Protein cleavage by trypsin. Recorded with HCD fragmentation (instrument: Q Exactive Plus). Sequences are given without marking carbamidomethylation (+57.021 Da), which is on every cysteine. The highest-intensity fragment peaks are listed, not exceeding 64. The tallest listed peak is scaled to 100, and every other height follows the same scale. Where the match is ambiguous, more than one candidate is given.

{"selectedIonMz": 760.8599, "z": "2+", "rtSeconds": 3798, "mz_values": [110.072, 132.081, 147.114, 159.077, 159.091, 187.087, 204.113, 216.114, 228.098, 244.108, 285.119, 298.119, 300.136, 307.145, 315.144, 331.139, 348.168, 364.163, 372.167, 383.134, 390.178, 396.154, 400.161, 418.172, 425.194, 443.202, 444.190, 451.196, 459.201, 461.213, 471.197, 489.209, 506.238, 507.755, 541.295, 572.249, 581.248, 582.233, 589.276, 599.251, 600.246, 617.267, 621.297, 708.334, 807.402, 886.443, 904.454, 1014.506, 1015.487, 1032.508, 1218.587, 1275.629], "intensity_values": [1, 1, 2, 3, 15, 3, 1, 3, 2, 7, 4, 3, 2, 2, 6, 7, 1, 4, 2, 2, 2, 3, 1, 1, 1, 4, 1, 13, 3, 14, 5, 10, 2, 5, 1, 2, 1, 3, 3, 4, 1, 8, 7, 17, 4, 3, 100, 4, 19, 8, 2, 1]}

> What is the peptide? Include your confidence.
1) ASSGWQPVSGISGCK [very strong, 99%]

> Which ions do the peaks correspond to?
y1 (147.114), b2 (159.077), imm(W) (159.091), internal-GW-CO (216.114), b3-H2O (228.098), internal-GW (244.108), b4-H2O (285.119), y2 (307.145), internal-WQ (315.144), internal-SGW (331.139), y3 (364.163), internal-GWQ (372.167), internal-SSGW (418.172), y4 (451.196), internal-SGWQ (459.201), a5 (461.213), b5-H2O (471.197), b5 (489.209), y10-H2O(2+) (507.755), internal-PVSGIS (541.295), a6 (589.276), b6-H2O (599.251), b6-NH3 (600.246), b6 (617.267), y6 (621.297), y7 (708.334), y8 (807.402), y9-H2O (886.443), y9 (904.454), y10-H2O (1014.506), y10-NH3 (1015.487), y10 (1032.508), y11 (1218.587), y12 (1275.629)

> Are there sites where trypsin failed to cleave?
There are none.

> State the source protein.
Cell wall-binding protein YqgA (yqgA, P54484, Bacillus subtilis), residues 29 to 43.

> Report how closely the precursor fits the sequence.
Theoretical m/z 760.8617; mass error -2.4 ppm.

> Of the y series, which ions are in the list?
y1, y2, y3, y4, y6, y7, y8, y9, y10, y11 and y12.